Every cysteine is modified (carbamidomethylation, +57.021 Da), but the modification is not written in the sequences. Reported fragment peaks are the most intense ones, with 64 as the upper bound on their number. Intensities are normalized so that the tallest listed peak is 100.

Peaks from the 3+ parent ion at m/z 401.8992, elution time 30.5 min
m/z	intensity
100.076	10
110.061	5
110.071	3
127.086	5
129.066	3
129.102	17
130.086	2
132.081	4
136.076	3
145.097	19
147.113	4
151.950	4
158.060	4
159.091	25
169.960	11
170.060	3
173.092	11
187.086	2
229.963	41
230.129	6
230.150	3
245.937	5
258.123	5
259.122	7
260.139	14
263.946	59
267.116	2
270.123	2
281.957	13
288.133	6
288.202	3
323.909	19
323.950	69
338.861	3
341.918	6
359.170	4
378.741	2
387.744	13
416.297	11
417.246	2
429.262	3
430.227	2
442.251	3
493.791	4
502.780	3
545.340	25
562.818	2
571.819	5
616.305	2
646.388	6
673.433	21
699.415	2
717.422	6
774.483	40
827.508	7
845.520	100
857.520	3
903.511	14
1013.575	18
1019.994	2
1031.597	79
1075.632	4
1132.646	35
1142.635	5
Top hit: ATWATKELRK (99%)
Modified residues: none
Monoisotopic mass: 1202.6772 Da
Precursor error: -1.1 ppm
Intensity explained: 55%
Cleavages seen: 8 of 9
Protein: Importin subunit beta-1 (KPNB1, Q14974)
Position in protein: 862-871
Taxon: Homo sapiens
Measured neutral mass: 1202.676 Da
Order not fixed by the main ion series: L8-R9
Assigned peaks:
mz,ion
129.102,y1-H2O
130.086,y1-NH3
145.097,a2
147.113,y1
159.091,Imm-W
173.092,b2
230.129,WA-CO internal
230.150,TK internal
258.123,WA internal
260.139,TW-CO internal
270.123,TW-H2O internal
288.133,TW internal
359.170,b3
378.741,y6-H2O++
387.744,y6++
416.297,y3
430.227,ATKE internal
545.340,y4
673.433,y5
774.483,y6
827.508,y7-H2O
845.520,y7
1031.597,y8
1132.646,y9

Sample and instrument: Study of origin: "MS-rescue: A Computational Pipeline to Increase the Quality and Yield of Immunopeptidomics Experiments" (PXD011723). The sample analysed here came from Homo sapiens. Sample details: strain: Jurkat; material: cells; health: T-cell acute lymphoblastic leukemia; treatment: lysis with sodium deoxycholate; dose: 0.25% (w/v); extract: HLA class I immunoprecipitation (W6/32); fraction: pooled even fractions. The samples were not digested with a protease. Measurements were performed with Orbitrap Fusion Lumos as the instrument.